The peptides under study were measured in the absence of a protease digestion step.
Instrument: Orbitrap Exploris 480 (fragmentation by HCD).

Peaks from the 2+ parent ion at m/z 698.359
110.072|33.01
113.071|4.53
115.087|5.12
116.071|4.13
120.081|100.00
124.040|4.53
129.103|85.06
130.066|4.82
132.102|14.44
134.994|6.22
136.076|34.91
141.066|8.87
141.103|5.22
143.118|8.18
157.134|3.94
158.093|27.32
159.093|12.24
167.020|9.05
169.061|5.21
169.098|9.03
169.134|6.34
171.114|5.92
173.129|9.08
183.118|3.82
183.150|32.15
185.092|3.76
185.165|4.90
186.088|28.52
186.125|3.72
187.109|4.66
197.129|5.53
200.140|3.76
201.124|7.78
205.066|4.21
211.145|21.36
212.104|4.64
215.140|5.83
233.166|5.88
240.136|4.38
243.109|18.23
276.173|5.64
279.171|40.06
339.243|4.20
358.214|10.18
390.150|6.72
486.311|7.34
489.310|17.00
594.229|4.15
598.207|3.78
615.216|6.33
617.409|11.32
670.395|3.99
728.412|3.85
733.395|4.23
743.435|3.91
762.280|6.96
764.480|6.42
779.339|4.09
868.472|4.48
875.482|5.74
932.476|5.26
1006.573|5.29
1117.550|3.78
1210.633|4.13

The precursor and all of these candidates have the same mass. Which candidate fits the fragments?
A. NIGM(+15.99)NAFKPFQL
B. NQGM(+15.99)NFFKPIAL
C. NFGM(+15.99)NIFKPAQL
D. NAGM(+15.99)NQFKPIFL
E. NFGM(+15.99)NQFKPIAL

Option D, NAGM(+15.99)NQFKPIFL.

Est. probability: 99%
Matched peaks: 132.10 = y1 | 279.17 = y2 | 489.31 = y4 | 617.41 = y5 | 764.48 = y6 | 1006.57 = y8 | 1210.63 = y10 | 186.09 = b2 | 243.11 = b3 | 390.15 = b4 | 1117.55 = b10 | 169.06 = b2-NH3 | 615.22 = b6-NH3 | 158.09 = a2 | 183.15 = internal PI-CO | 205.07 = internal GM(+15.99) | 211.15 = internal PI | 276.17 = internal FK | 339.24 = internal KPI | 358.21 = internal PIF | 486.31 = internal FKPI | 120.08 = immonium F